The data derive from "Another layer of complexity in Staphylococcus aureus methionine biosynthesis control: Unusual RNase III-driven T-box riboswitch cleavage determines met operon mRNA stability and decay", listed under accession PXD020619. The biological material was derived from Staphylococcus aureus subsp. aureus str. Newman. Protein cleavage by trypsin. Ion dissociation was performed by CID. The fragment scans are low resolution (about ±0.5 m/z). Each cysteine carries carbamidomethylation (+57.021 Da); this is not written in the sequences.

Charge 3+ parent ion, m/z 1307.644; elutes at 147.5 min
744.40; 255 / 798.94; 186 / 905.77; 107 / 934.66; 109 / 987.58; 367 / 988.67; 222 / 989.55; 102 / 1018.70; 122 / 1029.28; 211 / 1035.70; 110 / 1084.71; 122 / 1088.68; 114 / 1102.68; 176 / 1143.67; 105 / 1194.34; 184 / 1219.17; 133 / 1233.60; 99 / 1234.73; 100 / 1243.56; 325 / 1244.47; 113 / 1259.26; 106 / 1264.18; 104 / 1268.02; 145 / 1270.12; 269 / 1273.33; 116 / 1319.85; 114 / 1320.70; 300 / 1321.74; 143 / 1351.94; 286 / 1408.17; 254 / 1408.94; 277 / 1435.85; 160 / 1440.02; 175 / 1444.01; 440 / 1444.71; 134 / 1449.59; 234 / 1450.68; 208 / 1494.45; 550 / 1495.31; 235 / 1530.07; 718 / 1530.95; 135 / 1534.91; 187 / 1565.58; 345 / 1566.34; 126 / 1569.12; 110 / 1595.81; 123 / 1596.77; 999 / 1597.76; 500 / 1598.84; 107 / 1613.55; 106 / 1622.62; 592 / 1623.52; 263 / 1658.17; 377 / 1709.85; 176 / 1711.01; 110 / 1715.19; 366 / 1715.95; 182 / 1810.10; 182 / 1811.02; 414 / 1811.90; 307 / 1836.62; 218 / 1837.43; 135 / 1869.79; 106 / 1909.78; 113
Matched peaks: y12 = 1596.77, y26^2 = 1530.07, y28^2 = 1622.62, y25^2 = 1494.45, y12 iso1 = 1597.76, y24^2 = 1444.01, y14 = 1811.02, y29^2 = 1658.17, y7 = 987.58, y30^2 = 1715.19, y27^2 = 1565.58, y20^2 = 1243.56, y14 iso1 = 1811.90, y10 or b13 = 1320.70, y22^2 = 1351.94, y5 = 744.40, y23^2 = 1408.17, y11 = 1449.59, y7 iso1 = 988.67, y32^2 = 1836.62, y16^2 = 1029.28, y11 iso1 = 1450.68, b15 = 1534.91, y12^2 = 798.94, y19^2 = 1194.34, y8 = 1102.68, y13 = 1709.85, b14 = 1435.85, b11-18 = 1088.68, y15 = 1909.78, y13 iso1 = 1711.01, b10 = 1035.70, b9 = 934.66, y18^2 or y30^3 = 1143.67, y9 = 1233.60
Assignment: IK[Label:13C(6)15N(2)]NENANAATALTDVTTQFVTIFESMDNEYMK[Label:13C(6)15N(2)]ER[Label:13C(6)15N(4)]
How sure: 90%
Modified residues: a heavy SILAC label on K2, a heavy SILAC label on K32 and a heavy SILAC label on R34; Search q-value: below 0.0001; Precursor neutral mass: 3919.910 Da